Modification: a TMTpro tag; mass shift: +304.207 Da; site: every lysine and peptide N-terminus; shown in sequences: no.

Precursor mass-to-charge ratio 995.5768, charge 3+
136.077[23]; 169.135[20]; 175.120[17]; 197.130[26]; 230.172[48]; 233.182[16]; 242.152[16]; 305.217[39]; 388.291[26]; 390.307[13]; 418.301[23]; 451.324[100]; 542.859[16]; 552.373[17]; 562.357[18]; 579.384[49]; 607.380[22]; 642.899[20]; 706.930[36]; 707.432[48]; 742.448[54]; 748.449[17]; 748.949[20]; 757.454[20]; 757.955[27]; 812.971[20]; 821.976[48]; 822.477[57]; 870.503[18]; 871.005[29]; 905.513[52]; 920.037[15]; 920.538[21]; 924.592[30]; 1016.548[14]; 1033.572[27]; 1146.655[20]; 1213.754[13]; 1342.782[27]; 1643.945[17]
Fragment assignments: 136.077: immonium Y, 169.135: internal-PV-CO, 197.130: internal-PV, 242.152: internal-LQ, 305.217: intact tag, 390.307: a1, 418.301: b1, 451.324: y1, 542.859: b4++, 562.357: y2-NH3, 579.384: y2, 607.380: b5++, 642.899: b6++, 706.930: b7++, 707.432: b7++ iso1, 742.448: y3, 748.449: b8-H2O++, 748.949: b8-H2O++ iso1, 757.454: b8++, 757.955: b8++ iso1, 812.971: b9-H2O++, 821.976: b9++, 822.477: b9++ iso1, 870.503: b10++, 871.005: b10++ iso1, 905.513: y4, 920.037: b11++, 920.538: b11++ iso1, 1016.548: y5-NH3, 1033.572: y5, 1146.655: y6, 1213.754: b5, 1342.782: y8
Candidate peptides:
* LKAYEAQTEPVLQYYQK (confidence 0.99)
Chemical formula: C120[13C]21H221N25[15N]6O38 | Calculated mass: 2983.6840 Da | Bonds covered: 14 of 16 | Protein match: GTP:AMP phosphotransferase AK3, mitochondrial (Ak3, Q9WTP7) | Location: 173-189 | Residues whose order the peaks leave open: K2-Y4

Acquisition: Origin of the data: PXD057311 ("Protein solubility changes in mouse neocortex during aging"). Species sampled: Mus musculus. Neocortex tissue fractions run on short gels, in-gel trypsin digestion, TMT 18-plex labelling, pooling, basic pH reverse phase fractionation, nano C18 LC-MS/MS (90 min gradient) in data-dependent HCD mode on an Orbitrap. Experimental condition: run type: fraction series; material: neocortex; fraction: basic pH fraction 20. Enzymatic digestion was performed using trypsin. The measurements used Orbitrap Exploris 480 as the mass spectrometer and HCD for fragmentation.